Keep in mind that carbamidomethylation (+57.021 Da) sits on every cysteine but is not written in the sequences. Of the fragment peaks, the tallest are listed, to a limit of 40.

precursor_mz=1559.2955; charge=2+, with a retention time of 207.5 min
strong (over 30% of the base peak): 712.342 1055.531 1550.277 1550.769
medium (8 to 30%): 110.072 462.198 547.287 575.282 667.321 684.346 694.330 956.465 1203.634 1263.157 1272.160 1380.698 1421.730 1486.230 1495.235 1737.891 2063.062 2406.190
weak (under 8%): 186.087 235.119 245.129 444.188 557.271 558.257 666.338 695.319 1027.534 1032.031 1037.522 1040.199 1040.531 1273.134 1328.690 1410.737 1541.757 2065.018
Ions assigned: y11 = 1410.737 | y14 = 1737.891 | y17 = 2063.062 | y17^2 = 1032.031 | y20^2 = 1203.634 | y21^2 = 1272.160 | y22^2 = 1328.690 | b4 = 462.198 | b5 = 575.282 | b6 = 712.342 | b8 = 956.465 | b9 = 1055.531 | b12 = 1380.698 | b24^2 = 1421.730 | b25^2 = 1486.230 | y21-H2O^2 = 1263.157 | b4-H2O = 444.188 | b5-H2O = 557.271 | b5-NH3 = 558.257 | b6-H2O = 694.330 | b6-NH3 = 695.319 | b9-H2O = 1037.522 | a5 = 547.287 | a6 = 684.346 | a9 = 1027.534 | p-H2O^2 = 1550.277 | p-NH3^2 = 1550.769 | int(AN) = 186.087 | int(HP) = 235.119 | int(PF) = 245.129 | H immonium = 110.072
Assignment: EFANIHPFVPLDQAQGYQQLFRELEK
Posterior probability: 90%
Not ruled out: -
Modifications: none
Elemental formula: C144H213N37O41
Monoisotopic mass: 3116.5720 Da
Mass error: +1.4 ppm
Source protein: Glycine dehydrogenase (decarboxylating), mitochondrial (GLDC, P23378)
Location: 575-600
Neutral mass: 3116.576 Da
Order not shown by the fragments: E1-N4, P7-F8, P10-D12, Q13-Q15, G16-L24

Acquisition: The sample was prepared from Homo sapiens. Recorded for this sample: method: Q Exactive, LC-MS/MS. Proteins were subjected to digestion with trypsin. For these spectra the fragmentation method was HCD.